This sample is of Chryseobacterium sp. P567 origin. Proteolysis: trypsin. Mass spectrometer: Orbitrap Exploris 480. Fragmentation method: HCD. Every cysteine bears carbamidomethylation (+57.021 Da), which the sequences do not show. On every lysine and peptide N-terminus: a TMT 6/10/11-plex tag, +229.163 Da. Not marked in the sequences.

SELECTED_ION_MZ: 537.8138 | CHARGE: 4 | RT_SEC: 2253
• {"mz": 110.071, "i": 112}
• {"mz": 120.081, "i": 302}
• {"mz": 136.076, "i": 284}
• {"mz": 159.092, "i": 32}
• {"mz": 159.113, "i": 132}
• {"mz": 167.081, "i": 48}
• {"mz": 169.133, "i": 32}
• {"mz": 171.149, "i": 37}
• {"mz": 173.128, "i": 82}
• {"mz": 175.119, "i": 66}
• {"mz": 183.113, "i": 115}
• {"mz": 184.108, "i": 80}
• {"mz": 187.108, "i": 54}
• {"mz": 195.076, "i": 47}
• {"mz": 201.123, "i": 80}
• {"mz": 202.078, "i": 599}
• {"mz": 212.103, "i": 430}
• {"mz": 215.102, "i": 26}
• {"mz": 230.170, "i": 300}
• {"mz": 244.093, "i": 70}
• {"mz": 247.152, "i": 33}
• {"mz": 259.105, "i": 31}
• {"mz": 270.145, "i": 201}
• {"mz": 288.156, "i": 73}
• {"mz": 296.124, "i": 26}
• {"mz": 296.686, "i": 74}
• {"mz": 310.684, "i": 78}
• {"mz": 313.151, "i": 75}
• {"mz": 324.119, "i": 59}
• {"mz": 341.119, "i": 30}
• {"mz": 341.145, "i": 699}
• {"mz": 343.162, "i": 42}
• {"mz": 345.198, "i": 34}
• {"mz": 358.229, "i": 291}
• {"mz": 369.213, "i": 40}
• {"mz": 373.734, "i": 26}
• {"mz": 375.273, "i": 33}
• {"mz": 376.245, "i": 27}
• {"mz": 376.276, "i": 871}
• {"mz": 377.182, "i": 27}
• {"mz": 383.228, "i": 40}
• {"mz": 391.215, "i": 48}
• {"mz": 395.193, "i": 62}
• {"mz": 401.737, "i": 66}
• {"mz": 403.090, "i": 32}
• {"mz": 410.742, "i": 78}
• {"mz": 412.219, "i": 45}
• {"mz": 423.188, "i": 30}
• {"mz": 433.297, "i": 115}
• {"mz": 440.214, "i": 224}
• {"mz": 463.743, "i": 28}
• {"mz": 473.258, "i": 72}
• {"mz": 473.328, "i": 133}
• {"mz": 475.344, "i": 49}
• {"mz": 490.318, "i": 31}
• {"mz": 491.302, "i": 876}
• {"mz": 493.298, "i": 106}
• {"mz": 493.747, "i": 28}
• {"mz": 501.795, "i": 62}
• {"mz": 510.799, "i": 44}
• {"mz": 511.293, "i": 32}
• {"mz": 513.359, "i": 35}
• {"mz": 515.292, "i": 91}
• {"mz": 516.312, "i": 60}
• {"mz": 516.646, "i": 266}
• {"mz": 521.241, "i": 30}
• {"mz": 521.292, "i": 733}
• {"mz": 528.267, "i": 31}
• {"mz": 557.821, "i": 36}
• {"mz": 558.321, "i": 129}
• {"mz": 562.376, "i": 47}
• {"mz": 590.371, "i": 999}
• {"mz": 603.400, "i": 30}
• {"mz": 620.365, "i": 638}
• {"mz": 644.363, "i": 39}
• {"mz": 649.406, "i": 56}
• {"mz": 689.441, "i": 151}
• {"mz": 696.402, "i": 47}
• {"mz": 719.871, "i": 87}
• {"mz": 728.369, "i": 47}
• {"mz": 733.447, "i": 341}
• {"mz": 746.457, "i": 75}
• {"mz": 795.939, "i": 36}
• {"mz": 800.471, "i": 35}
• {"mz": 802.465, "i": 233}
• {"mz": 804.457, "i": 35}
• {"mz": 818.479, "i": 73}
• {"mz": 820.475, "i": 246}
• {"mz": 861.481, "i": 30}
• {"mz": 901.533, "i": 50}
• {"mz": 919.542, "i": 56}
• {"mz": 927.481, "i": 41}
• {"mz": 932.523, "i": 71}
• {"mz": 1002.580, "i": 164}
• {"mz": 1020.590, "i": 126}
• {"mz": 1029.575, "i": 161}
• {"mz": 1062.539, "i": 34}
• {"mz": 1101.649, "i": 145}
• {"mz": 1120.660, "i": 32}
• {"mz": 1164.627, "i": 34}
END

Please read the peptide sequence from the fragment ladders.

The neutral mass is 2147.226 Da for the 4+ precursor at m/z 537.8138.

y series from the C-terminal end, starting value H2O + H+ (19.018):
y1 376.276: +357.258 = K(+229.16)
y2 491.302: +115.026 = D
y3 590.371: +99.069 = V
y4 689.441: +99.070 = V
y5 818.479: +129.038 = E
y6 932.523: +114.044 = N
y7 1029.575: +97.052 = P
Gap between the last y ion and the whole peptide (MH+): 1118.66 = a gap, not read here

b series (read from the N-terminus; start 1.007, a proton):
b1 358.229: +357.222 = Q with the terminal +229.16
b2 521.292: +163.063 = Y
b3 620.365: +99.073 = V
b4 733.447: +113.082 = L/I
b5 820.475: +87.028 = S
b6 919.542: +99.067 = V
b7 1020.590: +101.048 = T

Across the two ladders, b 1020.590 to the complement of y 1029.575: 99.08 = V

Spectrum assigned to QYVLSVTVPNEVVDK (calc. 2147.224 Da). Telling L from I takes more than these masses.

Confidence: 99%
Peak annotations:
- 136.076: Imm-Y
- 159.113: internal-SV-CO
- 173.128: internal-LS-CO
- 183.113: internal-LS-H2O
- 184.108: internal-PN-CO
- 187.108: internal-SV
- 201.123: internal-LS
- 212.103: internal-PN
- 215.102: internal-VD
- 230.170: tag ion
- 244.093: internal-NE
- 270.145: internal-SVT-H2O
- 288.156: internal-SVT
- 341.145: internal-PNE
- 343.162: internal-NEV
- 358.229: b1
- 376.276: y1
- 412.219: internal-TVPN
- 440.214: internal-VPNE
- 491.302: y2
- 493.298: a2
- 515.292: y7++
- 521.292: b2
- 590.371: y3
- 620.365: b3
- 689.441: y4
- 733.447: b4
- 800.471: y5-H2O
- 802.465: b5-H2O
- 818.479: y5
- 820.475: b5
- 901.533: b6-H2O
- 919.542: b6
- 932.523: y6
- 1002.580: b7-H2O
- 1020.590: b7
- 1029.575: y7
- 1101.649: b8-H2O